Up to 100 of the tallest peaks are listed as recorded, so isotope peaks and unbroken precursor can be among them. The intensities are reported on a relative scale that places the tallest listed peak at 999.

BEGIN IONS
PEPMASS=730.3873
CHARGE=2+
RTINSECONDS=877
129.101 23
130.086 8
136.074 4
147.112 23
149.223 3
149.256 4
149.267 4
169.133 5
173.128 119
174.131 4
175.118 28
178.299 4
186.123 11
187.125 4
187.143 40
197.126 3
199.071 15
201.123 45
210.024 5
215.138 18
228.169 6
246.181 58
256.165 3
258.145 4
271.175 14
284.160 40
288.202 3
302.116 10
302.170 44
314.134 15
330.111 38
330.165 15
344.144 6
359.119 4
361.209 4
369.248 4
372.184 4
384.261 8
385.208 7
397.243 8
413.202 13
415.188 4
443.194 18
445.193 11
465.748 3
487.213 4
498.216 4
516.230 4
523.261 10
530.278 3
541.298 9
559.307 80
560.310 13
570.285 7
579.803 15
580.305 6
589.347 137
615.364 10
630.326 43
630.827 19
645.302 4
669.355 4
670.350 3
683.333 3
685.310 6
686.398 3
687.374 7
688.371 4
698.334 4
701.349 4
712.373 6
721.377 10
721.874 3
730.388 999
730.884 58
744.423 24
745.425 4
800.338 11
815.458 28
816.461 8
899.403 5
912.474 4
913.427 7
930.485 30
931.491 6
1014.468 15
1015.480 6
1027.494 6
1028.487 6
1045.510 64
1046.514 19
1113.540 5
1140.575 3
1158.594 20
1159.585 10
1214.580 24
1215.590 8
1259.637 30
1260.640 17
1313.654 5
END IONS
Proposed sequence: SITLDDAGKPTDVK
Estimated confidence: fairly confident
Other candidates: none found
Mods: none; Calculated mass: 1458.7566 Da; Precursor error: +2.4 ppm; Intensity explained: 41%; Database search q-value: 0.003; Neutral mass: 1458.760 Da
Assigned peaks:
mz,ion
173.128,a2+
559.307,y5+
1045.510,y10+
246.181,y2+
201.123,b2+
302.170,b3+
630.326,y12++
187.143,int(IT-CO)
284.160,b3-H2O+
1259.637,y12+
930.485,y9+
815.458,y8+
744.423,y7+
1214.580,b12+
129.101,y1-H2O+
147.112,y1+
1158.594,y11+
1046.514,y10+ isotope
630.827,y12++ isotope
215.138,int(IT)
1260.640,y12+ isotope
314.134,int(PTD)
330.165,int(TLD)
579.803,y11++
413.202,int(PTDV)
560.310,y5+ isotope
445.193,int(TLDD)
186.123,int(GK)
721.377,precursor-H2O++
523.261,y10++
541.298,y5-H2O+
130.086,y1-NH3+
816.461,y8+ isotope
397.243,b4-H2O+
1215.590,b12+ isotope
1027.494,y10-H2O+
931.491,y9+ isotope
580.305,y11++ isotope
228.169,y2-H2O+
344.144,int(LDD)
1313.654,b13+
359.119,int(DDAG)
361.209,y3+
745.425,y7+ isotope
174.131,a2+ isotope
698.334,b7-H2O+
912.474,y9-H2O+
372.184,int(DAGK)
645.302,b6+
465.748,y9++
1140.575,y11-H2O+
530.278,b5+
197.126,int(IT-H2O)
721.874,precursor-H2O++ isotope

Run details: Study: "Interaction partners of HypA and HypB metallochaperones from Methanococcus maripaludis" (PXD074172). Source organism: Methanococcus maripaludis. Sample details: material: Strep-Tactin affinity-purified protein complexes. Peptides were generated by digestion with trypsin. Mass spectrometer: Orbitrap Fusion Lumos.